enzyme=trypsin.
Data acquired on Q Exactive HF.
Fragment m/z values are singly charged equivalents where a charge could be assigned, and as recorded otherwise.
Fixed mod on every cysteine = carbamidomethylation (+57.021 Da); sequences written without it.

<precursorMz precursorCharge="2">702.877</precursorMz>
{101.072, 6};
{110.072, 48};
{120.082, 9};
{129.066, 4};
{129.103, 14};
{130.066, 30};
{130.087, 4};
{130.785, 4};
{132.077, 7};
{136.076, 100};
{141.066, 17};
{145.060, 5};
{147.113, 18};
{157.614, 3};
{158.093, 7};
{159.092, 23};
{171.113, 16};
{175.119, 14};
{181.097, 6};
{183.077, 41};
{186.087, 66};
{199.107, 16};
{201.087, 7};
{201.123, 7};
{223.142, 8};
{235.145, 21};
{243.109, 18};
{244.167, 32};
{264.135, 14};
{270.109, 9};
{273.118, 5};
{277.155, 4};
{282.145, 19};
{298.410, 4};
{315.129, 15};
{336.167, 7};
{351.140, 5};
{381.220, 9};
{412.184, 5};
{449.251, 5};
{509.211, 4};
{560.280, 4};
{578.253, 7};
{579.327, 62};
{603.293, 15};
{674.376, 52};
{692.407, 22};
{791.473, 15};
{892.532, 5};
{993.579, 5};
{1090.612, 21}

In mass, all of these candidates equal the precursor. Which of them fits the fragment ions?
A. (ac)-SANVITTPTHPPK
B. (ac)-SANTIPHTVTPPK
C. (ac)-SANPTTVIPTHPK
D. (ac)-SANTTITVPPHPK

C - (ac)-SANPTTVIPTHPK. Matched b and y ions by option: 6 for A, 5 for B, 12 for C and 6 for D.

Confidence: 99%
Fragment ions: {"Imm-H": 110.072, "y1-H2O": 129.103, "y1-NH3": 130.087, "y1": 147.113, "b2-H2O": 183.077, "b2": 201.087, "y2": 244.167, "b3": 315.129, "internal PTH": 336.167, "y3": 381.220, "b4": 412.184, "internal IPTH": 449.251, "y5": 579.327, "y6": 692.407, "y7": 791.473, "y8": 892.532, "y9": 993.579, "y10": 1090.612}